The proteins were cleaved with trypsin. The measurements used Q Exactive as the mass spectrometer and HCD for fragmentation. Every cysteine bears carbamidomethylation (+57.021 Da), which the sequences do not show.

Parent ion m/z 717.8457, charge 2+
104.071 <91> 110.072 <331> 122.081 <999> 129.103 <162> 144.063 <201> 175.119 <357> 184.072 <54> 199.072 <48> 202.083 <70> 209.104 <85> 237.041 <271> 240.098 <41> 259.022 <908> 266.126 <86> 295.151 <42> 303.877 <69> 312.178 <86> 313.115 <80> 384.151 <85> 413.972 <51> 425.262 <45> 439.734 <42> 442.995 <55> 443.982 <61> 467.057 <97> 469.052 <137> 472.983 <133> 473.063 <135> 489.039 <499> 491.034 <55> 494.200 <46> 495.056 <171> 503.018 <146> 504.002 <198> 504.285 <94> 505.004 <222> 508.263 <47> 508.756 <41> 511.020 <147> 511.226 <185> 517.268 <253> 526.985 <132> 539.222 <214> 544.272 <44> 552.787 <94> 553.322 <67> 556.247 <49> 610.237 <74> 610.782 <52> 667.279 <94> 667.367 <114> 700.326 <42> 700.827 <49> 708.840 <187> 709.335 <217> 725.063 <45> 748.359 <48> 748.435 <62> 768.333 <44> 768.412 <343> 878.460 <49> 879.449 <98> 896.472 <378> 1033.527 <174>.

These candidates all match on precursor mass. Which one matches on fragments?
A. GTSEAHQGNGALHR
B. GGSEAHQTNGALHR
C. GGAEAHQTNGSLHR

Choice B (GGSEAHQTNGALHR). Compare the matched b and y ions: 6 for A, 14 for B and 3 for C.

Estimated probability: 0.99
Explained peaks: 110.07: immonium H | 175.12: y(1) | 184.07: b(3)-H2O | 202.08: b(3) | 295.15: y(2)-NH3 | 312.18: y(2) | 313.12: b(4)-H2O | 384.15: b(5)-H2O | 425.26: y(3) | 439.73: y(8)-H2O 2+ | 508.26: y(9)-H2O 2+ | 508.76: y(9)-NH3 2+ | 511.23: a(6) | 517.27: y(9) 2+ | 539.22: b(6) | 544.27: y(10)-NH3 2+ | 552.79: y(10) 2+ | 553.32: y(5) | 667.28: b(7) | 667.37: y(6) | 708.84: precursor-H2O 2+ | 709.34: precursor-NH3 2+ | 768.33: b(8) | 768.41: y(7) | 878.46: y(8)-H2O | 879.45: y(8)-NH3 | 896.47: y(8) | 1033.53: y(9)